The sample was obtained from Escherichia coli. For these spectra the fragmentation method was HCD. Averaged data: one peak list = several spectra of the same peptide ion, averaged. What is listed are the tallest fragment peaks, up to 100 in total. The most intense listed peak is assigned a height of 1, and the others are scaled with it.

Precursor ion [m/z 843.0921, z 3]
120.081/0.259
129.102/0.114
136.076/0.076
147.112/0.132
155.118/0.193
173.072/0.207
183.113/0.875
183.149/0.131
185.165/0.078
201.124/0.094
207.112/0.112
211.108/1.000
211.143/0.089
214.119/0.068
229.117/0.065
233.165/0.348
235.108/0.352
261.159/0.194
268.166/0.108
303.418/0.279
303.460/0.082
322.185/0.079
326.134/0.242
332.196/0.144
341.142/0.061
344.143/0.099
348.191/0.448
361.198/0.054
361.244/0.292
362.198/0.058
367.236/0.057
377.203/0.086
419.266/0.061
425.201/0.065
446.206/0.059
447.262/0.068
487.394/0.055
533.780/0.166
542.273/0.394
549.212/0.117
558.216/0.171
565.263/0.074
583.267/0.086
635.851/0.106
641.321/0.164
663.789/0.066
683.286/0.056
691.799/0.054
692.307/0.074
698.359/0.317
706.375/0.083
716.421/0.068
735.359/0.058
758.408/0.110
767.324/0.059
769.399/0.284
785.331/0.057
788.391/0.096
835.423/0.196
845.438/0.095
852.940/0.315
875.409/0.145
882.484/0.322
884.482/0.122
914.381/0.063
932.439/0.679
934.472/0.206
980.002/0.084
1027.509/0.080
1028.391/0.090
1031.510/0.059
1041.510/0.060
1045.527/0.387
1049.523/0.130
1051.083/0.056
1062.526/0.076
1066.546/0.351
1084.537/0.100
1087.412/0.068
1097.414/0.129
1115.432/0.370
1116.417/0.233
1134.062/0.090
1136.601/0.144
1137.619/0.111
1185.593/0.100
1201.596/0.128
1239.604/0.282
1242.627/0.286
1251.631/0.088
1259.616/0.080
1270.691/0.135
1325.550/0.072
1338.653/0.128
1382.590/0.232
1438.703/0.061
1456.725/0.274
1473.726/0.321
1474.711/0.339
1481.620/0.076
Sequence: FIAAAAN(deam)YPENIDPWHILQTGGK
Est. probability: 90%
Mods: deamidation on N7; Elemental formula: C117H171N29O34; Theoretical neutral mass: 2526.2543 Da; Explained intensity: 16%; Protein's organism: Escherichia coli; Order not fixed by the main ion series: F1-I2, A6-N7, P9-E10, N11-I12, P14-H16, I17-Q19
Labelled peaks:
mz,ion
120.081,Imm-F
129.102,y1-H2O
136.076,Imm-Y
147.112,y1
233.165,a2
261.159,b2
332.196,b3
362.198,y4
716.421,y7
852.940,y15++
934.472,y16++
1027.509,y18++
1031.510,b10-H2O
1049.523,b10
1134.062,b20++
1136.601,y10
1137.619,y10 isotope
1251.631,y11
1259.616,b12-NH3